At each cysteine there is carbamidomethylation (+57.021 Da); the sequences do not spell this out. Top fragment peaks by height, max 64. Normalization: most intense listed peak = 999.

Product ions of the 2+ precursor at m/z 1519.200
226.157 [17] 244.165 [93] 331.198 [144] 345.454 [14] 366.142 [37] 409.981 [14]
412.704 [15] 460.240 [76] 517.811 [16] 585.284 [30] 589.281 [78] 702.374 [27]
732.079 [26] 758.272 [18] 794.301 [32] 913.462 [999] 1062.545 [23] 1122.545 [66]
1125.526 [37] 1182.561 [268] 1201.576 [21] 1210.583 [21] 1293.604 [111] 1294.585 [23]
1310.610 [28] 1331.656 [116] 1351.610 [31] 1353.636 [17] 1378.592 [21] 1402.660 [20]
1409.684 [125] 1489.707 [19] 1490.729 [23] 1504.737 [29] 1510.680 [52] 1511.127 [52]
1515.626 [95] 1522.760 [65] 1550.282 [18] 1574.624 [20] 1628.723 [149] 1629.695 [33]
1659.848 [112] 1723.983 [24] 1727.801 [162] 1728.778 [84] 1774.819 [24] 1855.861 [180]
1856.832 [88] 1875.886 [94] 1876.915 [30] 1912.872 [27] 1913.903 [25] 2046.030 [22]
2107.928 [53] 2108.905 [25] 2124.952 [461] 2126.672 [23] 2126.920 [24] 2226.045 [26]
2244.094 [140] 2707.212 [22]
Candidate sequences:
* SSSMNESAPTGITDHIVQGPDPNLEESPK - 99%
Modifications: none
Calculated mass: 3036.3982 Da
Intensity explained: 81%
Bond coverage: 16 of 28
Source protein: OCIA domain-containing protein 1 (OCIAD1, Q9NX40)
Location: 165-193
Neutral mass: 3036.385 Da
Order taken from the database: S1-E6, S7-A8, P9-T10, G11-I12, T13-D14, P20-D21, P22-N23, P28-K29
Peak annotations: 226.157 -> y2-H2O, 244.165 -> y2, 331.198 -> y3, 460.240 -> y4, 585.284 -> internal-PTGITD, 589.281 -> y5, 702.374 -> y6, 794.301 -> b8, 913.462 -> y8, 1122.545 -> y21^2, 1125.526 -> y10, 1182.561 -> y11, 1201.576 -> y23^2, 1293.604 -> y12-NH3, 1310.610 -> y12, 1378.592 -> b14, 1409.684 -> y13, 1504.737 -> y14-H2O, 1510.680 -> precursor-NH3^2, 1515.626 -> b15, 1522.760 -> y14, 1628.723 -> b16, 1659.848 -> y15, 1727.801 -> b17, 1855.861 -> b18, 1875.886 -> y17, 1912.872 -> b19, 2046.030 -> y19, 2107.928 -> b21-NH3, 2124.952 -> b21, 2244.094 -> y21, 2707.212 -> b26

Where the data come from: Source species: Homo sapiens. The study asks which proteins and pathways depend on ARID1A status in ovarian clear cell carcinoma cell lines. ARID1A wild-type OVCA429 cells with or without CRISPR knockout of ARID1A, and ARID1A-mutant OVISE cells with or without doxycycline-induced wild-type ARID1A expression, were compared by label-free proteomics in biological triplicates. Experimental condition: strain: OVISE; material: cultured cells; genotype: ARID1A mutant with tet-inducible wild-type ARID1A; treatment: doxycycline (ARID1A induction); dose: 1 µg/ml; time: 96 h; medium: RPMI 1640 with 10% fetal calf serum. Spectra were acquired by HCD fragmentation.